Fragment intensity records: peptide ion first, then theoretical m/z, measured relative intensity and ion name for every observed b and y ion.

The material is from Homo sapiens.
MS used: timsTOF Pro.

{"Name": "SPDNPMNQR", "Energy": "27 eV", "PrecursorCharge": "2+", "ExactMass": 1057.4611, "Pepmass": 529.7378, "mz": [300.119,414.162,417.220,511.215,548.261,642.255,645.314,759.357,874.384,884.357,971.436], "intensity": [66,33,59,54,40,52,100,97,23,19,24], "ion": ["b3","b4","y3","b5","y4","b6","y5","y6","y7","b8","y8"]}

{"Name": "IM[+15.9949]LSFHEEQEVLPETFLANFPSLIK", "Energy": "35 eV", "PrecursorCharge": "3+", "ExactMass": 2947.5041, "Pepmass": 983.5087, "mz": [557.366,566.261,630.782,680.316,704.434,736.858,738.909,795.451,818.477,889.514,909.506,973.964,1002.598,1003.455,1030.506,1131.514,1149.667,1244.642,1260.557,1359.625,1472.709], "intensity": [35,36,100,49,31,64,76,55,11,64,43,34,13,80,43,26,32,29,27,29,17], "ion": ["y5","b9 2+","b10 2+","b11 2+","y6","b12 2+","y13 2+","y14 2+","y7","y8","y16 2+","b16 2+","y9","b8","b17 2+","b9","y10","y21 2+","b10","b11","b12"]}

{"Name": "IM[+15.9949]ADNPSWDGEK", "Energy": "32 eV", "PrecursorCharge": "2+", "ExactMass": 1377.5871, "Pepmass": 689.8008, "mz": [261.127,332.164,333.177,447.191,448.204,561.234,634.283,658.286,721.315,745.319,818.368,931.398,932.411,1047.438,1118.475,1265.510], "intensity": [44,32,45,19,100,65,25,25,21,23,42,43,32,42,35,15], "ion": ["b2","b3","y3","b4","y4","b5","y5","b6","y6","b7","y7","b8","y8","y9","y10","y11"]}